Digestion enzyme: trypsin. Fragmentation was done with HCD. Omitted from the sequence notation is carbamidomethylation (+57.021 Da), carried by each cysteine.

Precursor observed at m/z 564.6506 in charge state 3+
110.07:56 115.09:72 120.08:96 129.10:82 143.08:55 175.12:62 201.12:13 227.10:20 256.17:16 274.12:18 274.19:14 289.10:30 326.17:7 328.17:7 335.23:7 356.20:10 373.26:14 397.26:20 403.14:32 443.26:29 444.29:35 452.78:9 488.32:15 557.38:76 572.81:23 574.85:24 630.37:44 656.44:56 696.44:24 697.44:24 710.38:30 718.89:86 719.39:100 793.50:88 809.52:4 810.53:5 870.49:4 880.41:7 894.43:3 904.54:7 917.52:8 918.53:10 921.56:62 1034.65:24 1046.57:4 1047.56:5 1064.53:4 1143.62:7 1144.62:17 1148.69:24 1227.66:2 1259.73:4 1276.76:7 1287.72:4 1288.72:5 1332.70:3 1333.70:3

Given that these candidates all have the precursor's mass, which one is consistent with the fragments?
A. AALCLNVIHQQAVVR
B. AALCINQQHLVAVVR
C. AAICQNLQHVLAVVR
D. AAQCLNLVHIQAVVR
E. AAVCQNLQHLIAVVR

Option C.

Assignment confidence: 99%
Fragment assignments:
m/z 719.39: y(12)^2+ 13C
m/z 793.50: y(7)
m/z 718.89: y(12)^2+
m/z 557.38: y(5)
m/z 115.09: a(2)
m/z 175.12: y(1)
m/z 921.56: y(8)
m/z 656.44: y(6)
m/z 110.07: imm H
m/z 143.08: b(2)
m/z 630.37: y(11)-NH3^2+
m/z 444.29: y(4)
m/z 403.14: internal CQN
m/z 289.10: internal CQ
m/z 710.38: y(12)-NH3^2+
m/z 1148.69: y(10)
m/z 574.85: y(10)^2+
m/z 1034.65: y(9)
m/z 397.26: y(7)^2+
m/z 274.12: internal IC
m/z 256.17: b(3)
m/z 274.19: y(2)
m/z 373.26: y(3)
m/z 452.78: y(8)-NH3^2+
m/z 904.54: y(8)-NH3
m/z 1276.76: y(11)
m/z 1259.73: y(11)-NH3